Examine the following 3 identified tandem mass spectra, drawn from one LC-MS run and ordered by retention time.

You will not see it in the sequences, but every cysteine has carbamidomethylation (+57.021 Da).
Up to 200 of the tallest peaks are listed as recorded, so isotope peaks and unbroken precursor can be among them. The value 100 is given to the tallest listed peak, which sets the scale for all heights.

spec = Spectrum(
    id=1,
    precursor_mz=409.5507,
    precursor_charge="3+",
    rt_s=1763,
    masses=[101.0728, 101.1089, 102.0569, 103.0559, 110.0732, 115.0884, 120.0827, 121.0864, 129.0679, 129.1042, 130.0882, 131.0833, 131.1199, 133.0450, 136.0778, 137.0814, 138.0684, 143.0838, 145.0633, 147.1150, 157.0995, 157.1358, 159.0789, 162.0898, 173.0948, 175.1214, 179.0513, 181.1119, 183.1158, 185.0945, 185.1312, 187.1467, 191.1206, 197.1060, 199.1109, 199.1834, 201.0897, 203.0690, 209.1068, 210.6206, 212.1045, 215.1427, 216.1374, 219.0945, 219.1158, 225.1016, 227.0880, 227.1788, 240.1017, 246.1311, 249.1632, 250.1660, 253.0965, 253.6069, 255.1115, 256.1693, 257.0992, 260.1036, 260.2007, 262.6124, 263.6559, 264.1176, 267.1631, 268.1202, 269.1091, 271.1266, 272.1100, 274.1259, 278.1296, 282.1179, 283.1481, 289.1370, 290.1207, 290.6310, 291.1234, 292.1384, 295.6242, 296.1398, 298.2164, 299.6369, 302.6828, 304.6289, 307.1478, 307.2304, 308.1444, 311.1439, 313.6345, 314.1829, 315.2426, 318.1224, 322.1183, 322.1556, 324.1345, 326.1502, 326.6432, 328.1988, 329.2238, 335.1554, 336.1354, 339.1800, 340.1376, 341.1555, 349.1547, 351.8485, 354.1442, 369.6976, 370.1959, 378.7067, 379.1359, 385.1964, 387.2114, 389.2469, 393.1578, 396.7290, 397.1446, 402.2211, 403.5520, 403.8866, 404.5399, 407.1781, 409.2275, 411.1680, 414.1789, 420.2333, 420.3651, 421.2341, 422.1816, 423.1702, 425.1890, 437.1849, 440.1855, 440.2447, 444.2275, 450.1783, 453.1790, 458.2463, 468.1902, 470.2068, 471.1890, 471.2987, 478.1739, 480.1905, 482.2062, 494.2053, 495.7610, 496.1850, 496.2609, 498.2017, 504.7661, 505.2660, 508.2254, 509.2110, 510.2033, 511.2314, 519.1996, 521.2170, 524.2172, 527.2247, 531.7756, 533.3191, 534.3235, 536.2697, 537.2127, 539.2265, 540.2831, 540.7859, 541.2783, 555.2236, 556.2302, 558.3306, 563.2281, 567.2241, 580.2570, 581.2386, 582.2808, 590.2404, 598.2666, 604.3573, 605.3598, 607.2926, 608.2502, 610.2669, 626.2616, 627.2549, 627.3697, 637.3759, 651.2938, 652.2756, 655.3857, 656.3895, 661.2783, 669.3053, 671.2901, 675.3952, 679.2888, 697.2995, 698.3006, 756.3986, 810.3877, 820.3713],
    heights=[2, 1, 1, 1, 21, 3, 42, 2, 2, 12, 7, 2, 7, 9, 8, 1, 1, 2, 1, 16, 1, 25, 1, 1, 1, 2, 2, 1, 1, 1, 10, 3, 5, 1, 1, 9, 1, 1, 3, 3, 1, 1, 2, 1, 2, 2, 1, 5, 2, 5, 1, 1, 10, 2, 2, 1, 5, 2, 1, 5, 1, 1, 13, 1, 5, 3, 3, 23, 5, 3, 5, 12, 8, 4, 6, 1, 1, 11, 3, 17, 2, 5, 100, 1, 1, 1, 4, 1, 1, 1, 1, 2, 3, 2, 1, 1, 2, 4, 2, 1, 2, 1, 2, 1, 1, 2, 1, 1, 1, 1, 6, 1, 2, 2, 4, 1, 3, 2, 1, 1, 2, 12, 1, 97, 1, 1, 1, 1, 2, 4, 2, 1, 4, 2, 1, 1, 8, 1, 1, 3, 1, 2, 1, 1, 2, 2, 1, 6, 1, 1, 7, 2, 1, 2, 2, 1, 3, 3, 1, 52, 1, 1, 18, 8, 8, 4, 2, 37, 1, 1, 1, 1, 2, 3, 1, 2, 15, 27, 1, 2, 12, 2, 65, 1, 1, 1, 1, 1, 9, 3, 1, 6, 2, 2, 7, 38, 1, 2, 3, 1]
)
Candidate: FAESHPSPNLK
Match confidence: 90%
Other possibilities: none close
Modifications: none
Elemental formula: C55H83N15O17
Calculated monoisotopic mass: 1225.6091 Da
Observed mass: 1225.630 Da
Residues whose order the peaks leave open: P8-N9
Assignments: 147.12 = y1 | 260.20 = y2 | 471.30 = y4 | 558.33 = y5 | 655.39 = y6 | 328.20 = y6++ | 396.73 = y7++ | 440.24 = y8++ | 504.77 = y9++ | 540.28 = y10++ | 219.12 = b2 | 669.31 = b6 | 335.16 = b6++ | 129.10 = y1-H2O | 130.09 = y1-NH3 | 637.38 = y6-H2O | 495.76 = y9-H2O++ | 531.78 = y10-NH3++ | 651.29 = b6-H2O | 326.15 = b6-H2O++ | 191.12 = a2 | 403.55 = precursor-H2O+++ | 101.11 = imm K | 102.06 = imm E | 110.07 = imm H | 120.08 = imm F | 121.09 = imm F iso1 | 403.89 = precursor-H2O+++ iso1 | 496.26 = y9-H2O++ iso1 | 505.27 = y9++ iso1 | 540.79 = y10++ iso1 | 656.39 = y6 iso1
Another precursor seems to contribute: SAHDSGAALICK (3+, m/z 410.54): 159.08 = b2 | 296.14 = b3 | 307.15 = y2 | 411.17 = b4 | 420.23 = y3 | 498.20 = b5 | 533.32 = y4 | 555.22 = b6 | 604.36 = y5 | 626.26 = b7 | 675.40 = y6 | 697.30 = b8 | 810.39 = b9

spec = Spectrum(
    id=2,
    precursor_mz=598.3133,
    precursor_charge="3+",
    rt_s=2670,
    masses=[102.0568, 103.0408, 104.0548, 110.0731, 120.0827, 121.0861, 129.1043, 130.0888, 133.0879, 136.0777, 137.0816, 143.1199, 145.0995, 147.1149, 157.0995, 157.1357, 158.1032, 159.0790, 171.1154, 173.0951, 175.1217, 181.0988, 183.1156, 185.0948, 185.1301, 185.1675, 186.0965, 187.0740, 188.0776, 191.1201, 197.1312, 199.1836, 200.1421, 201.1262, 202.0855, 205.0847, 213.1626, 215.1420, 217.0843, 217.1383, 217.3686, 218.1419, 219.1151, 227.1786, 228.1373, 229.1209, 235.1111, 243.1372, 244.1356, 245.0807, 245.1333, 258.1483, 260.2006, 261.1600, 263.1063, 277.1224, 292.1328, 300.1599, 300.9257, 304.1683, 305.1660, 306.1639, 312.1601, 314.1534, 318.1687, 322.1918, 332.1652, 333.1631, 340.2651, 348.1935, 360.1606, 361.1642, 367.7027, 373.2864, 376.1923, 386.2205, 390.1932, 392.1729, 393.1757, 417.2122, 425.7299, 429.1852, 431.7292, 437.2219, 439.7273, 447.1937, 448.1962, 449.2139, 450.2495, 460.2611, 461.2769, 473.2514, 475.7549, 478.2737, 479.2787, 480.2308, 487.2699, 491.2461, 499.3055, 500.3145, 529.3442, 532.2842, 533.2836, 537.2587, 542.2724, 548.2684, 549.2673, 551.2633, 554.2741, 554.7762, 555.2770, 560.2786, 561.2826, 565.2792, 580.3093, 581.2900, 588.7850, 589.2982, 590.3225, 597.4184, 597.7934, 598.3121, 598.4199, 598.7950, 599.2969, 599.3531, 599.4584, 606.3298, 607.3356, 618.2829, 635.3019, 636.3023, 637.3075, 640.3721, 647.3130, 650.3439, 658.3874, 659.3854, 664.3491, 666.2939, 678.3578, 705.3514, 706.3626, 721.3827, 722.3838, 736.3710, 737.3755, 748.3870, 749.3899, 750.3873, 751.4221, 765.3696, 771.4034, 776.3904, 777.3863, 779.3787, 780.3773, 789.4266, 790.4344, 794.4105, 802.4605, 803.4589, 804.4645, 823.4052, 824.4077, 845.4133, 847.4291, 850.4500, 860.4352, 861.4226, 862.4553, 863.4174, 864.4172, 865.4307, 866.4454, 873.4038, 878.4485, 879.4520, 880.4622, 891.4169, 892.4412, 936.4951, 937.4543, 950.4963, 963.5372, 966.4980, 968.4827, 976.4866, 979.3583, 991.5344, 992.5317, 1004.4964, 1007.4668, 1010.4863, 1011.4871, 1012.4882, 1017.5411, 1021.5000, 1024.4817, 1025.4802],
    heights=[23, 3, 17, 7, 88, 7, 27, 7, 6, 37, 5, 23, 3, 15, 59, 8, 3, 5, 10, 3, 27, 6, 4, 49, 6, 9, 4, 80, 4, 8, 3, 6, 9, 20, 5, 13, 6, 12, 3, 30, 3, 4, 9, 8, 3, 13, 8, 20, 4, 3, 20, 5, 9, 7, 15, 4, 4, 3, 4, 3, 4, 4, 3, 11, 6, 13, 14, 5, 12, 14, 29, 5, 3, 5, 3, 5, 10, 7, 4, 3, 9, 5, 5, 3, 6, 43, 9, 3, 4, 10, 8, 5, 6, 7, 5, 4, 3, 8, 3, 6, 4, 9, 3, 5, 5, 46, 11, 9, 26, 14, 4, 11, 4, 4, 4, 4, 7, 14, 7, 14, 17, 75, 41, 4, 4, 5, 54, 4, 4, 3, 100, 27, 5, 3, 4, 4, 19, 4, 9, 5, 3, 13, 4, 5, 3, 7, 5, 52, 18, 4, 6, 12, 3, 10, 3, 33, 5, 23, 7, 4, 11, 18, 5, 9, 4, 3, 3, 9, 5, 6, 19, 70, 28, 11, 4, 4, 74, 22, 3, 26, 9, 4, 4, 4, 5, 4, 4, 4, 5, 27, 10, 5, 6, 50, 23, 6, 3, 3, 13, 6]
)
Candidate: KLSTVEMIDADELSNK
Match confidence: 90%
Other possibilities: none close
Modifications: none
Elemental formula: C75H129N19O29S
Calculated monoisotopic mass: 1791.8924 Da
Observed mass: 1791.918 Da
Residues whose order the peaks leave open: K1-V5
Assignments: 147.11 = y1 | 261.16 = y2 | 348.19 = y3 | 461.28 = y4 | 590.32 = y5 | 705.35 = y6 | 776.39 = y7 | 891.42 = y8 | 1004.50 = y9 | 529.34 = b5 | 658.39 = b6 | 789.43 = b7 | 1017.54 = b9 | 129.10 = y1-H2O | 130.09 = y1-NH3 | 244.14 = y2-NH3 | 873.40 = y8-H2O | 640.37 = b6-H2O | 598.31 = precursor+++ | 102.06 = imm E | 104.05 = imm M | 659.39 = b6 iso1 | 790.43 = b7 iso1
Another precursor seems to contribute: SPFDLSGGQMR (2+, m/z 597.79): 175.12 = y1 | 185.09 = b2 | 306.16 = y2 | 332.17 = b3 | 447.19 = b4 | 491.25 = y4 | 548.27 = y5 | 560.28 = b5 | 635.30 = y6 | 647.31 = b6 | 748.39 = y7 | 863.42 = y8 | 1010.49 = y9

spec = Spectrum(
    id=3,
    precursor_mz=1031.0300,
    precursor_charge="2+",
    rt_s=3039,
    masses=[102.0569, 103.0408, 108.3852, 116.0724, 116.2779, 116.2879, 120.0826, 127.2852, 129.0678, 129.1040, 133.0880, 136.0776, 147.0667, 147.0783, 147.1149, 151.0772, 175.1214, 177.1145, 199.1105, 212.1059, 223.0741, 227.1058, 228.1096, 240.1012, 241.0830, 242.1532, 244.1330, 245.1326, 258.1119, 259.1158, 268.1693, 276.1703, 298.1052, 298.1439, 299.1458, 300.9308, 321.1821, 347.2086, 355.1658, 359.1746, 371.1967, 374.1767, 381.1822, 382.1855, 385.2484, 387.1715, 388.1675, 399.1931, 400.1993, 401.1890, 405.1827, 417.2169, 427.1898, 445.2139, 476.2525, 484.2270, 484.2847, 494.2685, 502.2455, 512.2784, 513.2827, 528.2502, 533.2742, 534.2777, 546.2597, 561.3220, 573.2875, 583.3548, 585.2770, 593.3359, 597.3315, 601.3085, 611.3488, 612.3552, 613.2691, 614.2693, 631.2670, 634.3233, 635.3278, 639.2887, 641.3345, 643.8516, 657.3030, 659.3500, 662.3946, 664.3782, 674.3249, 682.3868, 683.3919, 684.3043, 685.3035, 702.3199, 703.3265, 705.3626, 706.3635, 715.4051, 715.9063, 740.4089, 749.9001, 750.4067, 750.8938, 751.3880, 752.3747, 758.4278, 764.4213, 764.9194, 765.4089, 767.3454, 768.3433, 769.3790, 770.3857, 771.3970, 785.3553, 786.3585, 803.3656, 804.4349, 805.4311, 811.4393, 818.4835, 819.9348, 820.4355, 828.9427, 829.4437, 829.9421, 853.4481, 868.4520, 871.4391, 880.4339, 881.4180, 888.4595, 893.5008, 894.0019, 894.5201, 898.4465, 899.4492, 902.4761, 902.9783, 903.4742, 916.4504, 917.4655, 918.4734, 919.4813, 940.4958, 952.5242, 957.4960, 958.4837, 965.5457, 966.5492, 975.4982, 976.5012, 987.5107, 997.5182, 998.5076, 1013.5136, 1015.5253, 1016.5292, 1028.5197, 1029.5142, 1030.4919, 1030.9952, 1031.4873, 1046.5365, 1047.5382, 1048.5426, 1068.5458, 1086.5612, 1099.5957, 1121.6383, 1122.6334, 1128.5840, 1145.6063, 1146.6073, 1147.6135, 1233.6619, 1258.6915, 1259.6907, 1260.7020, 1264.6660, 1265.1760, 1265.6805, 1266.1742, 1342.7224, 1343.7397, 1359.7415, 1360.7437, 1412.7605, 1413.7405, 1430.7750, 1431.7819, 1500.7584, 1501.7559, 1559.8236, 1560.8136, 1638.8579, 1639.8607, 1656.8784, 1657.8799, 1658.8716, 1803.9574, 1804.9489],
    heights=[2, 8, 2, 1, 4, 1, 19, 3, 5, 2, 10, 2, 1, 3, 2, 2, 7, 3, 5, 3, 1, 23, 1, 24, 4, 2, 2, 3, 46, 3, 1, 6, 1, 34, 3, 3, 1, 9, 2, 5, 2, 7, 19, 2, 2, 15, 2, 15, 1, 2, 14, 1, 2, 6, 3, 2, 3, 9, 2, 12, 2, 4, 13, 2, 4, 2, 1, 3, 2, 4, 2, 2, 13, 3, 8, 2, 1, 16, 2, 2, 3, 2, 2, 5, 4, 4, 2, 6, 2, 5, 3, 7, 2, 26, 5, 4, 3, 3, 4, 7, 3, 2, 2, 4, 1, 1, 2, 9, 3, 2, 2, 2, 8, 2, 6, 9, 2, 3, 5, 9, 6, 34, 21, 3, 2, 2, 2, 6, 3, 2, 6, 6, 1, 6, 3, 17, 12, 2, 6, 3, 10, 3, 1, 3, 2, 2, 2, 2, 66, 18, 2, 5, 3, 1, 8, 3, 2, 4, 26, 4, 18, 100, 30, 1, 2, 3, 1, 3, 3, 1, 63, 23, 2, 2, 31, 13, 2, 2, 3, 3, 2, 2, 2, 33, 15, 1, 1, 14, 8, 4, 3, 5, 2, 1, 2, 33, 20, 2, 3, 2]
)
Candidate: EQFPEATLVAGNVATGEATR
Match confidence: 99%
Other possibilities: none close
Modifications: none
Elemental formula: C88H141N25O32
Calculated monoisotopic mass: 2060.0174 Da
Observed mass: 2060.045 Da
Residues whose order the peaks leave open: E1-Q2
Assignments: 175.12 = y1 | 276.17 = y2 | 347.21 = y3 | 476.25 = y4 | 533.27 = y5 | 634.32 = y6 | 705.36 = y7 | 804.43 = y8 | 918.47 = y9 | 975.50 = y10 | 1046.54 = y11 | 1145.61 = y12 | 1258.69 = y13 | 1359.74 = y14 | 1430.78 = y15 | 1559.82 = y16 | 1656.88 = y17 | 828.94 = y17++ | 1803.96 = y18 | 902.48 = y18++ | 258.11 = b2 | 405.18 = b3 | 702.32 = b6 | 803.37 = b7 | 916.45 = b8 | 1015.53 = b9 | 1086.56 = b10 | 1028.52 = y11-H2O | 1128.58 = y12-NH3 | 1342.72 = y14-NH3 | 1412.76 = y15-H2O | 1413.74 = y15-NH3 | 1638.86 = y17-H2O | 1639.86 = y17-NH3 | 819.93 = y17-H2O++ | 957.50 = y19-H2O++ | 240.10 = b2-H2O | 241.08 = b2-NH3 | 387.17 = b3-H2O | 484.23 = b4-H2O | 613.27 = b5-H2O | 684.30 = b6-H2O | 785.36 = b7-H2O | 898.45 = b8-H2O | 997.52 = b9-H2O | 1068.55 = b10-H2O | 102.06 = a1 | 674.32 = a6 | 888.46 = a8 | 129.07 = int AG | 199.11 = int PE-CO | 227.11 = int PE | 245.13 = int FP | 298.14 = int PEA | 374.18 = int FPE | 385.25 = int ATLV | 399.19 = int PEAT | 445.21 = int FPEA | 512.28 = int PEATL | 611.35 = int PEATLV | 120.08 = imm F | 228.11 = int PE iso1 | 259.12 = b2 iso1 | 299.15 = int PEA iso1 | 400.20 = int PEAT iso1 | 513.28 = int PEATL iso1 | 534.28 = y5 iso1 | 612.36 = int PEATLV iso1 | 614.27 = b5-H2O iso1 | 635.33 = y6 iso1 | 685.30 = b6-H2O iso1 | 703.33 = b6 iso1 | 706.36 = y7 iso1 | 786.36 = b7-H2O iso1 | 805.43 = y8 iso1 | 820.44 = y17-H2O++ iso1 | 829.44 = y17++ iso1 | 829.94 = y17++ iso2 | 899.45 = b8-H2O iso1 | 902.98 = y18++ iso1 | 903.47 = y18++ iso2 | 919.48 = y9 iso1 | 976.50 = y10 iso1 | 1016.53 = b9 iso1 | 1047.54 = y11 iso1 | 1048.54 = y11 iso2 | 1146.61 = y12 iso1 | 1147.61 = y12 iso2 | 1259.69 = y13 iso1 | 1260.70 = y13 iso2 | 1360.74 = y14 iso1 | 1431.78 = y15 iso1 | 1560.81 = y16 iso1 | 1657.88 = y17 iso1 | 1658.87 = y17 iso2 | 1804.95 = y18 iso1

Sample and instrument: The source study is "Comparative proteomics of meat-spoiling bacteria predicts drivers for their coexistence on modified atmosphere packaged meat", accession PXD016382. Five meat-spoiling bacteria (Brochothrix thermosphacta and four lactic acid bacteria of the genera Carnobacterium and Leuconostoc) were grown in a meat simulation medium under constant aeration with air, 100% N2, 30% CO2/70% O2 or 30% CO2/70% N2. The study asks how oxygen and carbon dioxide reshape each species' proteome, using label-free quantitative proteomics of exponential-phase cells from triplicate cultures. Conditions of this sample: material: bacterial cells; medium: meat simulation medium; time: exponential growth phase. Peptides were generated by digestion with trypsin. The peptide ions were fragmented by HCD; the mass spectrometer was Q Exactive HF-X.